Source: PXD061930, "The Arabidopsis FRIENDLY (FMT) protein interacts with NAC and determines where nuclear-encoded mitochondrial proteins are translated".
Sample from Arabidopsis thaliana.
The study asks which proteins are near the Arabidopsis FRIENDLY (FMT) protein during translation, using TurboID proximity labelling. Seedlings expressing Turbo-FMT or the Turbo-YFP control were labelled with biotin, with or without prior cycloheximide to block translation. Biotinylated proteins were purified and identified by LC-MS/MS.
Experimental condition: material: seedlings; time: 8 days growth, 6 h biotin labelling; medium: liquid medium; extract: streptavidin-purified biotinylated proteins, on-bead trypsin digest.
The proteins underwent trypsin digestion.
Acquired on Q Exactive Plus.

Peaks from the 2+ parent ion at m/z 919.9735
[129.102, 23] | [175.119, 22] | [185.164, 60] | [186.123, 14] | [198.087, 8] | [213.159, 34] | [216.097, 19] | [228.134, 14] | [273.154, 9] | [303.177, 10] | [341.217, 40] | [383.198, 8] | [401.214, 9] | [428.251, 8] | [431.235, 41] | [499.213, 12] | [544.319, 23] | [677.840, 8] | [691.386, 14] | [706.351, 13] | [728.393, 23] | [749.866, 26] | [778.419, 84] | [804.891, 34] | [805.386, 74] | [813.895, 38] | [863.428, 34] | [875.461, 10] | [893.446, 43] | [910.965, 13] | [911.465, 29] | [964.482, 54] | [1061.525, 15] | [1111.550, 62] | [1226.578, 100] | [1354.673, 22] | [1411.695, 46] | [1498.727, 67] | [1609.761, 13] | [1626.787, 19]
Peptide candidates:
  IVQSGKDFADSFLGAQR - 99%
Theoretical neutral mass: 1837.9323 Da
Error: +0.1 ppm
Share of listed intensity explained: 96%
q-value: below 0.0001
Observed mass: 1837.932 Da
Residues the ladder does not order: G14-A15
What each peak is:
[129.102, 23] [unassigned] | [175.119, 22] [y1] | [185.164, 60] [a2] | [186.123, 14] [internal GK] | [198.087, 8] [internal QS-H2O] | [213.159, 34] [b2] | [216.097, 19] [internal QS] | [228.134, 14] [internal VQ] | [273.154, 9] [internal SGK] | [303.177, 10] [y2] | [341.217, 40] [b3] | [383.198, 8] [unassigned] | [401.214, 9] [internal QSGK] | [428.251, 8] [b4] | [431.235, 41] [y4] | [499.213, 12] [unassigned] | [544.319, 23] [y5] | [677.840, 8] [y12(2+)] | [691.386, 14] [y6] | [706.351, 13] [y13(2+)] | [728.393, 23] [b7] | [749.866, 26] [y14(2+)] | [778.419, 84] [y7] | [804.891, 34] [y15-H2O(2+)] | [805.386, 74] [y15-NH3(2+)] | [813.895, 38] [y15(2+)] | [863.428, 34] [y16(2+)] | [875.461, 10] [b8] | [893.446, 43] [y8] | [910.965, 13] [prec-H2O(2+)] | [911.465, 29] [prec-NH3(2+)] | [964.482, 54] [y9] | [1061.525, 15] [b10] | [1111.550, 62] [y10] | [1226.578, 100] [y11] | [1354.673, 22] [y12] | [1411.695, 46] [y13] | [1498.727, 67] [y14] | [1609.761, 13] [y15-NH3] | [1626.787, 19] [y15]